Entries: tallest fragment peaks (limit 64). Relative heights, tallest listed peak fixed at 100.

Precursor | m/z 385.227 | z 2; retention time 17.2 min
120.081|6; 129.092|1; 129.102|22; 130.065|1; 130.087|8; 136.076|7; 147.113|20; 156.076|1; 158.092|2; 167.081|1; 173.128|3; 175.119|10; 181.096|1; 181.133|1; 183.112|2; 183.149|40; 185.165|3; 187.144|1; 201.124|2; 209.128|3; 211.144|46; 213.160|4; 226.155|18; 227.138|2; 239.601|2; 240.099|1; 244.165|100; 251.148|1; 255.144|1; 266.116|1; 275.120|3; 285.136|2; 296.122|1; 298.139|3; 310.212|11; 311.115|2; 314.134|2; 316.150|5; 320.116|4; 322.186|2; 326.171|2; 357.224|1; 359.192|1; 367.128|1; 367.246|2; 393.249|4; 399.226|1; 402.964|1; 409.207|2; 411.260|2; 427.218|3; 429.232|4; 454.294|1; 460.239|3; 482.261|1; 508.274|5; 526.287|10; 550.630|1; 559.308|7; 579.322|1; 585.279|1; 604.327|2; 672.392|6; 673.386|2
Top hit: PLVTDPK
Confidence: 99%
Mods: none | Elemental formula: C35H60N8O11 | Monoisotopic mass: 768.4382 Da | Matched intensity: 81% | Bond coverage: 6 of 6 | Species: Homo sapiens | Order taken from the database: none
Peak annotations:
120.081|6 "unassigned"; 129.092|1 "unassigned"; 129.102|22 "y1-H2O"; 130.065|1 "unassigned"; 130.087|8 "y1-NH3"; 136.076|7 "unassigned"; 147.113|20 "y1"; 156.076|1 "unassigned"; 158.092|2 "unassigned"; 167.081|1 "unassigned"; 173.128|3 "internal-VT-CO"; 175.119|10 "unassigned"; 181.096|1 "unassigned"; 181.133|1 "unassigned"; 183.112|2 "internal-VT-H2O"; 183.149|40 "a2"; 185.165|3 "internal-LV-CO"; 187.144|1 "unassigned"; 201.124|2 "internal-VT"; 209.128|3 "unassigned"; 211.144|46 "b2"; 213.160|4 "internal-LV"; 226.155|18 "y2-H2O"; 227.138|2 "y2-NH3"; 239.601|2 "unassigned"; 240.099|1 "unassigned"; 244.165|100 "y2"; 251.148|1 "unassigned"; 255.144|1 "unassigned"; 266.116|1 "unassigned"; 275.120|3 "unassigned"; 285.136|2 "unassigned"; 296.122|1 "internal-TDP-H2O"; 298.139|3 "internal-VTD-H2O"; 310.212|11 "b3"; 311.115|2 "unassigned"; 314.134|2 "internal-TDP"; 316.150|5 "internal-VTD"; 320.116|4 "unassigned"; 322.186|2 "unassigned"; 326.171|2 "unassigned"; 357.224|1 "unassigned"; 359.192|1 "y3"; 367.128|1 "unassigned"; 367.246|2 "unassigned"; 393.249|4 "b4-H2O"; 399.226|1 "unassigned"; 402.964|1 "unassigned"; 409.207|2 "unassigned"; 411.260|2 "b4"; 427.218|3 "unassigned"; 429.232|4 "internal-LVTD"; 454.294|1 "unassigned"; 460.239|3 "y4"; 482.261|1 "unassigned"; 508.274|5 "b5-H2O"; 526.287|10 "b5"; 550.630|1 "unassigned"; 559.308|7 "y5"; 579.322|1 "unassigned"; 585.279|1 "unassigned"; 604.327|2 "unassigned"; 672.392|6 "y6"; 673.386|2 "unassigned"

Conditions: The biological material was derived from Homo sapiens. Experimental condition: strain: HBMEC (human brain microvascular endothelial cells). Protease used: trypsin. Fragment spectra were generated by HCD and measured on Q Exactive HF.